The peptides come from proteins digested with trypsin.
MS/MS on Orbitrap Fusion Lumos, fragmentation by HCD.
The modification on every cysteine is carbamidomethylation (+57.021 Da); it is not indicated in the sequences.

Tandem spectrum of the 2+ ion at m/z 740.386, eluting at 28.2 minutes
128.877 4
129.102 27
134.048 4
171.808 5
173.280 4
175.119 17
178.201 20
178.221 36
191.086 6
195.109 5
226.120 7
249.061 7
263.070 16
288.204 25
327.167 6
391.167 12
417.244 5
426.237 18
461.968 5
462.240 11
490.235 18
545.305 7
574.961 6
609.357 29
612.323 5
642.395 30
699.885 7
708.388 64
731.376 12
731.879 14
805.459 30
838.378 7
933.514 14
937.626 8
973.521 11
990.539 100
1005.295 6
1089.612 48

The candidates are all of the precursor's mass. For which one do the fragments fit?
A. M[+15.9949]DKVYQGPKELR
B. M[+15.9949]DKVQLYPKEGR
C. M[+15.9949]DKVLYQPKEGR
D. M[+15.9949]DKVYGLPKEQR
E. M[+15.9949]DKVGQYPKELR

The answer is E. Matches among the b and y ions: 12 for A, 9 for B, 8 for C, 8 for D and 14 for E.

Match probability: 99%
Peak assignments:
y1	175.12
b2	263.07
y2	288.20
b3-CH4SO	327.17
b3	391.17
y3	417.24
b4-CH4SO	426.24
a4	462.24
b4	490.24
y9²⁺	545.31
y10²⁺	609.36
y5	642.40
precursor-CH4SO²⁺	708.39
precursor-H2O²⁺	731.38
precursor-NH3²⁺	731.88
y6	805.46
b7	838.38
y7	933.51
y8-NH3	973.52
y8	990.54
y9	1089.61